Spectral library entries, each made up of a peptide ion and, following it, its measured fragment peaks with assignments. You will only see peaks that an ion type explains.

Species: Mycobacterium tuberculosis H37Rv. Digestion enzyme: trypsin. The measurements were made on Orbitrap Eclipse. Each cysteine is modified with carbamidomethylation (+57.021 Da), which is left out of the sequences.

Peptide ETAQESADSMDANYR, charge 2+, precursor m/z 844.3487
175.119,12%(y1) 200.103,30%(internal-AQ) 213.087,17%(b2-H2O) 231.098,8%(b2) 258.109,14%(internal-QE)
284.123,13%(b3-H2O) 301.151,18%(internal-TAQ) 338.183,11%(y2) 345.143,7%(internal-QES) 412.184,13%(b4-H2O)
430.197,9%(b4) 452.227,10%(y3) 523.264,36%(y4) 541.226,8%(b5-H2O) 638.291,24%(y5)
684.774,8%(y12-H2O++) 769.331,22%(y6) 856.365,49%(y7) 971.391,61%(y8) 1042.427,42%(y9)
1112.439,7%(y10-NH3) 1129.459,100%(y10) 1240.498,16%(y11-H2O) 1241.485,11%(y11-NH3) 1258.508,45%(y11)
1259.505,47%(y11 isotope) 1369.546,8%(y12-NH3) 1386.566,7%(y12) 1387.562,11%(y12 isotope)
Probability: 0.99